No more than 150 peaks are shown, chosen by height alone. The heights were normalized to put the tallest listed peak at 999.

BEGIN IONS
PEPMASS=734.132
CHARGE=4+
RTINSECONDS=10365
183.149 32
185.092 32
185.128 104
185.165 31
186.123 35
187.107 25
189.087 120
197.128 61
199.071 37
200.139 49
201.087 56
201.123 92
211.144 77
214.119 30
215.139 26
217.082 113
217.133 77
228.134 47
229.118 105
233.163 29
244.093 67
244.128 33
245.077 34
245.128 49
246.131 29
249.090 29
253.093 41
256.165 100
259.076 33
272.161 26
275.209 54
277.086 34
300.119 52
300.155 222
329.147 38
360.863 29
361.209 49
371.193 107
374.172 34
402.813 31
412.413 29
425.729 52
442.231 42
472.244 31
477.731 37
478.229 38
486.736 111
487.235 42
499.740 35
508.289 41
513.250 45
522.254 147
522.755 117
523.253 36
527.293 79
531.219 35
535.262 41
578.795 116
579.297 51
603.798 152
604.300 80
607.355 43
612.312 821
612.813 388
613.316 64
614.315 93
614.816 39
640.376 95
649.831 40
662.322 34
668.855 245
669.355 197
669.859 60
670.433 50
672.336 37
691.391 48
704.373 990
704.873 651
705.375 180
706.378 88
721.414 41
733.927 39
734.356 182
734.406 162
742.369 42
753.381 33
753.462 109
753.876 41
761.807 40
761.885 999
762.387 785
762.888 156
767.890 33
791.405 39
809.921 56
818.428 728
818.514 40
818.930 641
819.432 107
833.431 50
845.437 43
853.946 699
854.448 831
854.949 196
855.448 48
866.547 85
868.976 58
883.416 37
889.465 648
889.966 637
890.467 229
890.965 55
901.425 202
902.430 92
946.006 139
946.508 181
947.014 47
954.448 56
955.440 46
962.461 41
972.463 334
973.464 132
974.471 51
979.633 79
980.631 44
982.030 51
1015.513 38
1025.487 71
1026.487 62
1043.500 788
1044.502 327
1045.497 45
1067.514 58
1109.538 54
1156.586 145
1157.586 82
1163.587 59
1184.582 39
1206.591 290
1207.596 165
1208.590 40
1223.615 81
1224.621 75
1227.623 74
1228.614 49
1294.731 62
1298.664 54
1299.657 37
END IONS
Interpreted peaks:
508.289 → y4
721.414 → y6 +GR
361.209 → y6^2+
425.729 → y7^2+ +E
1223.615 → y10 +PFE
612.312 → y10^2+
668.855 → y11^2+ +L
704.373 → y12^2+ +A
761.885 → y13^2+ +D
818.428 → y14^2+ +L
853.946 → y15^2+ +A
889.465 → y16^2+ +A
946.006 → y17^2+ +L
200.139 → b2 +AK
901.425 → b8
972.463 → b9 +A
486.736 → b9^2+
1043.500 → b10 +A
522.254 → b10^2+
1156.586 → b11 +L
578.795 → b11^2+
1227.623 → b12 +A
614.315 → b12^2+
1298.664 → b13 +A
649.831 → b13^2+
833.431 → y7-NH3
962.461 → y8-NH3
1109.538 → y9-NH3
1206.591 → y10-NH3
603.798 → y10-NH3^2+
809.921 → y14-NH3^2+
845.437 → y15-NH3^2+
883.416 → b8-H2O
954.448 → b9-H2O
955.440 → b9-NH3
477.731 → b9-H2O^2+
1025.487 → b10-H2O
513.250 → b10-H2O^2+
183.149 → int(LP-CO)
185.128 → int(AL)
189.087 → int(DT-CO)
199.071 → int(DT-H2O)
201.087 → int(EA)
201.123 → int(LD-CO)
211.144 → int(LP)
217.082 → int(DT)
217.133 → int(PF-CO)
228.134 → int(IN)
229.118 → int(LD)
244.093 → int(NE)
245.077 → int(ED)
245.128 → int(PF)
256.165 → int(AAL)
300.155 → int(ALD)
371.193 → int(AALD)
374.172 → int(PFE)
478.229 → b9-H2O^2+ isotope
487.235 → b9^2+ isotope
522.755 → b10^2+ isotope
523.253 → b10^2+ 2nd isotope
579.297 → b11^2+ isotope
604.300 → y10-NH3^2+ isotope
612.813 → y10^2+ isotope
613.316 → y10^2+ 2nd isotope
614.816 → b12^2+ isotope
669.355 → y11^2+ isotope
669.859 → y11^2+ 2nd isotope
704.873 → y12^2+ isotope
705.375 → y12^2+ 2nd isotope
762.387 → y13^2+ isotope
762.888 → y13^2+ 2nd isotope
818.930 → y14^2+ isotope
819.432 → y14^2+ 2nd isotope
854.448 → y15^2+ isotope
854.949 → y15^2+ 2nd isotope
855.448 → y15^2+ 3rd isotope
889.966 → y16^2+ isotope
890.467 → y16^2+ 2nd isotope
890.965 → y16^2+ 3rd isotope
902.430 → b8 isotope
946.508 → y17^2+ isotope
947.014 → y17^2+ 2nd isotope
973.464 → b9 isotope
974.471 → b9 2nd isotope
1026.487 → b10-H2O isotope
1044.502 → b10 isotope
1045.497 → b10 2nd isotope
1157.586 → b11 isotope
1207.596 → y10-NH3 isotope
1208.590 → y10-NH3 2nd isotope
1224.621 → y10 isotope
1299.657 → b13 isotope
Proposed sequence: AKINEDTEAALAALDALPFEEGRGYLR [99%]
PTMs: none
Formula: C129H205N35O43
Bonds covered: 14 of 26
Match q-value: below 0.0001
Protein match: Isoprenyl synthetase (CT0256, Q8KFR6)
Residues: 295-321
Precursor neutral mass: 2932.499 Da
Order not fixed by the main ion series: A1-K2, I3-E8, P18-E20, G22-R23, G24-R27

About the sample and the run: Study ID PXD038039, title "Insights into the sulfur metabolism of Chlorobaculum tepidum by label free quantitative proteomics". Origin (species): Chlorobaculum tepidum TLS. Proteins were subjected to digestion with trypsin. Fragment ions were generated by HCD.